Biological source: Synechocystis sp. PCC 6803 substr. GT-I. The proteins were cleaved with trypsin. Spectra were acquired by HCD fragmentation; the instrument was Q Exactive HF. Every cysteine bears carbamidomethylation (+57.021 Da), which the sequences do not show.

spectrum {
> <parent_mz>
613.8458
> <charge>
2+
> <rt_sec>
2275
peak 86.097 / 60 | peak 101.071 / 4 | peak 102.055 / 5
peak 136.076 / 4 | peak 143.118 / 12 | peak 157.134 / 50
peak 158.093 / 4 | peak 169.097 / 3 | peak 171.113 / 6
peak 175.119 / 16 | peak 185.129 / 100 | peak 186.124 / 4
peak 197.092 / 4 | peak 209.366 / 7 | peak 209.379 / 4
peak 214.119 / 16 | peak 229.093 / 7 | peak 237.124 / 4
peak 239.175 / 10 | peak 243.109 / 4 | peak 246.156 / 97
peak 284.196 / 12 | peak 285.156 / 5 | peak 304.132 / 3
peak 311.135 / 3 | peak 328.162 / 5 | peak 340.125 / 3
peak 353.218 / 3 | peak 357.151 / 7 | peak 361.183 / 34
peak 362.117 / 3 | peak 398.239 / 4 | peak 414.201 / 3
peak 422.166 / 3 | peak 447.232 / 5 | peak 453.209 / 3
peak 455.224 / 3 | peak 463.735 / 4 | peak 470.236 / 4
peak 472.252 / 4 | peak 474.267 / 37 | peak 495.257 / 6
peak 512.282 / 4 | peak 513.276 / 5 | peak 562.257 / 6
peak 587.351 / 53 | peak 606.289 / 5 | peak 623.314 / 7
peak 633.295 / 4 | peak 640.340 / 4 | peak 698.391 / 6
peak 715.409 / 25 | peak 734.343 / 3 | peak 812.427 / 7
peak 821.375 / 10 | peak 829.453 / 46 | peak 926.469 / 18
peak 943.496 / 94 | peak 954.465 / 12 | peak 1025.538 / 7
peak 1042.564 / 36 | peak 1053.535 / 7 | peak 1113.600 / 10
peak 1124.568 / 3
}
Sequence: LAVNNQLLDAR
Confidence in the match: 99%
Modified residues: none
Theoretical neutral mass: 1225.6779 Da
Error: -0.7 ppm
Backbone bonds with an ion: 10 of 10
Taxon: Synechocystis sp.
Precursor neutral mass: 1225.677 Da
Order not fixed by the main ion series: none
Peak identities: 86.10 [immonium L/I] | 101.07 [immonium Q] | 143.12 [int(AV-CO)] | 157.13 [a2] | 158.09 [y1-NH3] | 171.11 [int(AV)] | 175.12 [y1] | 185.13 [b2] | 186.12 [int(VN-CO)] | 214.12 [int(VN)] | 229.09 [int(NN)] | 243.11 [int(NQ)] | 246.16 [y2] | 284.20 [b3] | 285.16 [int(AVN)] | 328.16 [int(VNN)] | 357.15 [int(NNQ)] | 361.18 [y3] | 398.24 [b4] | 463.74 [y8-NH3 2+] | 470.24 [int(NNQL)] | 472.25 [y8 2+] | 474.27 [y4] | 495.26 [b5-NH3] | 512.28 [b5] | 513.28 [y9-NH3 2+] | 587.35 [y5] | 623.31 [b6-NH3] | 640.34 [b6] | 715.41 [y6] | 812.43 [y7-NH3] | 829.45 [y7] | 926.47 [y8-NH3] | 943.50 [y8] | 1025.54 [y9-NH3] | 1042.56 [y9] | 1113.60 [y10]